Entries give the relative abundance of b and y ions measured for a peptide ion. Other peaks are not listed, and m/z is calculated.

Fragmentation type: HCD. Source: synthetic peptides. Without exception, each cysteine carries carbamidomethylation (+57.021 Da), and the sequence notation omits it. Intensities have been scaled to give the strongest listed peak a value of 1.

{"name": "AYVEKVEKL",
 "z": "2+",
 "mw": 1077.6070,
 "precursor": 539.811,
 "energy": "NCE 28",
 "peaks": [[132.102, 0.07, "y1"], [235.108, 0.80, "b2"], [260.197, 0.17, "y2"], [334.176, 0.15, "b3"], [373.226, 0.02, "y6 2+"], [389.239, 0.07, "y3"], [422.761, 0.45, "y7 2+"], [463.219, 0.06, "b4"], [474.263, 0.07, "b8 2+"], [488.308, 0.10, "y4"], [504.292, 0.39, "y8 2+"], [591.314, 0.03, "b5"], [616.403, 0.23, "y5"], [690.382, 0.12, "b6"], [745.445, 0.59, "y6"], [819.425, 0.22, "b7"], [844.514, 1.00, "y7"], [947.520, 0.04, "b8"], [1007.577, 0.06, "y8"]]}

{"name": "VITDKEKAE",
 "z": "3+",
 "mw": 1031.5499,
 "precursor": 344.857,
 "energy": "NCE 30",
 "peaks": [[148.060, 0.52, "y1"], [302.669, 0.45, "y5 2+"], [347.193, 0.75, "y3"], [360.182, 0.57, "y6 2+"], [410.706, 1.00, "y7 2+"], [467.248, 0.43, "y8 2+"], [476.235, 0.41, "y4"], [604.330, 0.37, "y5"], [719.357, 0.45, "y6"], [820.405, 0.63, "y7"]]}

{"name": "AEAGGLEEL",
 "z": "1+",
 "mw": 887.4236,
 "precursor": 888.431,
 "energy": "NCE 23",
 "peaks": [[132.102, 0.01, "y1"], [201.087, 0.02, "b2"], [261.145, 0.04, "y2"], [272.124, 0.03, "b3"], [329.146, 0.02, "b4"], [386.167, 0.10, "b5"], [390.187, 0.08, "y3"], [499.251, 0.61, "b6"], [503.271, 0.08, "y4"], [560.293, 0.07, "y5"], [617.314, 0.22, "y6"], [628.294, 0.86, "b7"], [688.351, 0.46, "y7"], [757.336, 1.00, "b8"], [817.394, 0.02, "y8"]]}

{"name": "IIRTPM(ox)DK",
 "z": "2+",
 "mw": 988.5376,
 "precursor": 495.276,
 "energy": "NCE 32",
 "peaks": [[147.113, 1.00, "y1"], [227.175, 0.16, "b2"], [262.140, 0.48, "y2"], [364.710, 0.07, "b6 2+"], [383.277, 0.25, "b3"], [422.223, 0.09, "b7 2+"], [438.734, 0.25, "y7 2+"], [484.324, 0.24, "b4"], [506.228, 0.21, "y4"], [607.276, 0.15, "y5"], [728.412, 0.35, "b6"], [763.377, 0.42, "y6"], [843.439, 0.47, "b7"], [876.461, 0.25, "y7"]]}

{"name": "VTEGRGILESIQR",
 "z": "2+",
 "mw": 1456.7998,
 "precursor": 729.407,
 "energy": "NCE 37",
 "peaks": [[175.119, 0.69, "y1"], [201.123, 0.19, "b2"], [303.178, 0.11, "y2"], [416.262, 0.04, "y3"], [503.294, 0.57, "y4"], [543.289, 0.20, "b5"], [564.828, 1.00, "y10 2+"], [600.310, 0.03, "b6"], [629.349, 0.04, "y11 2+"], [632.336, 0.26, "y5"], [679.873, 0.03, "y12 2+"], [713.394, 0.10, "b7"], [745.420, 0.45, "y6"], [826.478, 0.17, "b8"], [858.504, 0.14, "y7"], [915.526, 0.67, "y8"], [955.521, 0.41, "b9"], [1042.553, 0.34, "b10"], [1128.648, 0.12, "y10"], [1155.637, 0.18, "b11"], [1283.695, 0.15, "b12"]]}

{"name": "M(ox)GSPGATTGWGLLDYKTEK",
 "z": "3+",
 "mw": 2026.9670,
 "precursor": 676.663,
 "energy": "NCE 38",
 "peaks": [[147.113, 0.19, "y1"], [205.064, 1.00, "b2"], [276.155, 0.05, "y2"], [292.096, 0.18, "b3"], [334.684, 0.02, "y5 2+"], [377.203, 0.27, "y3"], [392.198, 0.08, "y6 2+"], [448.740, 0.04, "y7 2+"], [505.298, 0.17, "y4"], [517.208, 0.03, "b6"], [533.793, 0.03, "y9 2+"], [668.361, 0.31, "y5"], [705.867, 0.02, "y12 2+"], [756.391, 0.02, "y13 2+"], [783.388, 0.27, "y6"], [868.946, 0.02, "y16 2+"], [896.472, 0.22, "y7"], [1009.556, 0.07, "y8"], [1066.578, 0.27, "y9"], [1252.657, 0.06, "y10"], [1309.679, 0.07, "y11"], [1410.726, 0.05, "y12"], [1511.774, 0.02, "y13"]]}

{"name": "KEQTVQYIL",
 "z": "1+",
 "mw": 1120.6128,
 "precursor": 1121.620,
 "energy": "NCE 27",
 "peaks": [[258.145, 0.04, "b2"], [386.203, 0.09, "b3"], [487.251, 0.11, "b4"], [586.320, 0.42, "b5"], [714.378, 0.32, "b6"], [877.441, 0.62, "b7"], [990.525, 1.00, "b8"]]}

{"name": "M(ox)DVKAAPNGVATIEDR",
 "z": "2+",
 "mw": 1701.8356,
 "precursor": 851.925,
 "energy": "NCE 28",
 "peaks": [[175.119, 0.16, "y1"], [263.070, 0.21, "b2"], [290.146, 0.07, "y2"], [362.138, 0.35, "b3"], [561.270, 0.13, "b5"], [632.307, 0.23, "b6"], [671.360, 0.24, "y13 2+"], [704.357, 0.10, "y6"], [720.894, 0.30, "y14 2+"], [843.403, 0.16, "b8"], [860.447, 0.08, "y8"], [974.490, 0.07, "y9"], [1071.543, 1.00, "y10"], [1142.580, 0.38, "y11"], [1213.617, 0.53, "y12"], [1341.712, 0.19, "y13"], [1528.731, 0.05, "b15"]]}

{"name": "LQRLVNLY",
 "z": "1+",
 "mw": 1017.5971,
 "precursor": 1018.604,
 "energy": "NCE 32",
 "peaks": [[242.150, 0.67, "b2"], [295.165, 0.07, "y2"], [398.251, 1.00, "b3"], [508.277, 0.07, "y4"], [511.335, 0.28, "b4"], [610.404, 0.33, "b5"], [621.361, 0.06, "y5"], [724.446, 0.74, "b6"], [777.462, 0.43, "y6"], [837.531, 0.61, "b7"], [905.520, 0.11, "y7"]]}

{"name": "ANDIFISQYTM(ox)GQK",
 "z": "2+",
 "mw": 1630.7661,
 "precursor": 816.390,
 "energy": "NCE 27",
 "peaks": [[147.113, 0.07, "y1"], [186.087, 0.12, "b2"], [275.171, 0.01, "y2"], [301.114, 1.00, "b3"], [332.193, 0.10, "y3"], [414.198, 0.32, "b4"], [479.228, 0.09, "y4"], [536.261, 0.02, "y9 2+"], [561.267, 0.24, "b5"], [580.276, 0.13, "y5"], [609.795, 0.02, "y10 2+"], [674.351, 0.09, "b6"], [743.339, 0.21, "y6"], [761.383, 0.02, "b7"], [871.398, 0.17, "y7"], [889.441, 0.02, "b8"], [958.430, 0.99, "y8"], [1052.505, 0.02, "b9"], [1071.514, 0.53, "y9"], [1218.582, 0.73, "y10"], [1331.666, 0.05, "y11"], [1446.693, 0.04, "y12"]]}

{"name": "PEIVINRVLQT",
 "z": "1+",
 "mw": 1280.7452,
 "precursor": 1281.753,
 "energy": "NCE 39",
 "peaks": [[227.103, 0.84, "b2"], [248.124, 0.01, "y2"], [340.187, 1.00, "b3"], [361.208, 0.01, "y3"], [439.255, 0.63, "b4"], [552.339, 0.12, "b5"], [616.378, 0.05, "y5"], [666.382, 0.04, "b6"], [730.421, 0.04, "y6"], [822.483, 0.16, "b7"], [843.505, 0.02, "y7"], [921.552, 0.03, "b8"], [942.573, 0.02, "y8"], [1034.636, 0.04, "b9"], [1055.657, 0.10, "y9"], [1162.694, 0.08, "b10"]]}

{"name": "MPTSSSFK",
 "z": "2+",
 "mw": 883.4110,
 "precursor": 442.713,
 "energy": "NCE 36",
 "peaks": [[147.113, 0.38, "y1"], [229.101, 0.04, "b2"], [294.181, 0.40, "y2"], [330.148, 0.05, "b3"], [377.193, 0.29, "y7 2+"], [381.213, 0.29, "y3"], [468.245, 0.26, "y4"], [555.277, 0.68, "y5"], [656.325, 1.00, "y6"], [753.378, 0.54, "y7"]]}

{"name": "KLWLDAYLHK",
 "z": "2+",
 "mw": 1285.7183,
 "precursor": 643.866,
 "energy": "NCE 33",
 "peaks": [[147.113, 0.68, "y1"], [242.186, 0.18, "b2"], [284.172, 0.75, "y2"], [397.256, 0.15, "y3"], [428.266, 0.18, "b3"], [541.350, 0.10, "b4"], [560.319, 0.12, "y4"], [579.819, 0.10, "y9 2+"], [631.356, 0.25, "y5"], [746.383, 0.47, "y6"], [859.467, 0.47, "y7"], [890.477, 0.12, "b7"], [1003.561, 0.28, "b8"], [1045.547, 1.00, "y8"], [1140.620, 0.10, "b9"], [1158.631, 0.53, "y9"]]}